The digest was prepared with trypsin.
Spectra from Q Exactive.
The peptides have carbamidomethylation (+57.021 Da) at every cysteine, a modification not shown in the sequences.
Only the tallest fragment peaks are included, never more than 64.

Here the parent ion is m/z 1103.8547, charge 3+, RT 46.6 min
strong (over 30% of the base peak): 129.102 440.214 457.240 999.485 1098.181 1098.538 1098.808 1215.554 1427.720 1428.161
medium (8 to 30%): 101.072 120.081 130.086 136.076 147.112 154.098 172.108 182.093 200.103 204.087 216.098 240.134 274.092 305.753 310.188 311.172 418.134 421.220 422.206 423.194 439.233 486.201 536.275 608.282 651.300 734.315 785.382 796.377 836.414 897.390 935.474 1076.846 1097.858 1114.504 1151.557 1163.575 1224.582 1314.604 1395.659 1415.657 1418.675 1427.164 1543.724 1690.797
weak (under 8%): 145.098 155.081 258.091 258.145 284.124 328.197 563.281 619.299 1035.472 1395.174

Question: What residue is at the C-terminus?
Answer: Lysine, i.e. K.

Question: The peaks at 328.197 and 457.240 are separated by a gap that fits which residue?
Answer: Subtraction gives 129.043, which matches the residue mass of glutamate (E) (129.043).

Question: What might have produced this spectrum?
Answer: {"QAKEPCVESLVSQYFQTVTDYGKDLM[Oxidation]EK": "probable"}

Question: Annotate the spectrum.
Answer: 101.072: a1, 120.081: imm F, 129.102: y1-18, 130.086: y1-17, 136.076: imm Y, 147.112: y1, 172.108: a2, 182.093: b2-18, 200.103: b2, 216.098: internal-SQ, 258.091: internal-PC, 258.145: y2-18, 310.188: b3-18, 311.172: b3-17, 328.197: b3, 423.194: y3, 439.233: b4-18, 440.214: b4-17, 457.240: b4, 486.201: internal-EPCV, 536.275: y4, 608.282: y10(2+), 651.300: y5, 796.377: b7-17, 836.414: y7, 999.485: y8, 1097.858: precursor-18(3+), 1098.181: precursor-17(3+), 1098.538: b19(2+), 1114.504: y9, 1151.557: y10-64, 1215.554: y10, 1224.582: b11-17, 1314.604: y11, 1395.174: y24-64(2+), 1415.657: y12, 1418.675: y24-17(2+), 1427.164: y24(2+), 1543.724: y13, 1690.797: y14

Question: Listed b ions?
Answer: b2, b3, b4 and b19.

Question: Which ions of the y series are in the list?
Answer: y1, y3, y4, y5, y7, y8, y9, y10, y11, y12, y13, y14 and y24.

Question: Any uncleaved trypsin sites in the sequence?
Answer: 2, located after K3 and K23.

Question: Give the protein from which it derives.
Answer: Apolipoprotein A-II (APOA2, P02652), residues 24 to 51.